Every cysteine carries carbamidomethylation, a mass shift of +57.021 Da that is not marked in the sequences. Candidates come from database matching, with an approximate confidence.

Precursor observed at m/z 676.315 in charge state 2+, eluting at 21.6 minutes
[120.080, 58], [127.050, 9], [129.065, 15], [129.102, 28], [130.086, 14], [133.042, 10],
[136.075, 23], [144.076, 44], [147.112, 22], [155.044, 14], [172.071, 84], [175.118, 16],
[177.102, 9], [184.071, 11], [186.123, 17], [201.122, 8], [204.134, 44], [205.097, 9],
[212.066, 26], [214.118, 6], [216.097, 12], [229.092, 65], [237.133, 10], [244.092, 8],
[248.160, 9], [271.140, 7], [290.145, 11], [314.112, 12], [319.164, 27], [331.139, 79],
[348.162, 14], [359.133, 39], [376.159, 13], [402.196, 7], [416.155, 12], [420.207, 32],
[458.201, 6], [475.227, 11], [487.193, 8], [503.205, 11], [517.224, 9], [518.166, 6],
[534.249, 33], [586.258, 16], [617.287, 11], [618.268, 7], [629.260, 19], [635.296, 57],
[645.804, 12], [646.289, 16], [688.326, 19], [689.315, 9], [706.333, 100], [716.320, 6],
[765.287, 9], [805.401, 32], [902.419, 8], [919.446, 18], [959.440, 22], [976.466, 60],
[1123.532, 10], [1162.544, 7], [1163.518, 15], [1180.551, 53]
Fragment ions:
- y7, 706.333
- b1, 172.071
- b2, 229.092
- y10, 976.466
- imm. F, 120.080
- y6, 635.296
- y12, 1180.551
- y2, 204.134
- a1, 144.076
- b3-NH3, 359.133
- y5, 534.249
- y8, 805.401
- y4, 420.207
- y1-H2O, 129.102
- b2-NH3, 212.066
- y1, 147.112
- y10-NH3, 959.440
- b6-NH3, 629.260
- y7-H2O, 688.326
- y9, 919.446
- y2-H2O, 186.123
- b6, 646.289
- y12-NH3, 1163.518
- a3, 348.162
- y1-NH3, 130.086
- b3, 376.159
- b4-NH3, 416.155
- internal-TN, 216.097
- y6-H2O, 617.287
- y11, 1123.532
- internal-GF-CO, 177.102
- internal-GF, 205.097
- y5-NH3, 517.224
- y9-NH3, 902.419
- y4-H2O, 402.196
- y6-NH3, 618.268
- y12-H2O, 1162.544
- internal-GNV, 271.140
- internal-NV, 214.118
Top hit: (carb)-QGFGNVATNTDGK (likely, 75%)
Observed mass: 1350.615 Da

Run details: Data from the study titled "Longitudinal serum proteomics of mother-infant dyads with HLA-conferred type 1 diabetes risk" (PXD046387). The biological source of the sample is Homo sapiens. Serum proteomes were profiled longitudinally in mother-infant dyads with HLA-conferred type 1 diabetes susceptibility, where infants were weaned to extensively hydrolyzed or regular infant formula. Maternal samples were taken in pregnancy, at delivery and postpartum, and infant samples from cord blood onward, to study feeding effects, dyad correlations and perinatal and age-related changes. Sample details: material: cord blood serum; clinical group: HLA-conferred type 1 diabetes risk; time: birth. The peptides result from digestion with trypsin. The instrument in this experiment was Q Exactive HF; ions were fragmented by HCD.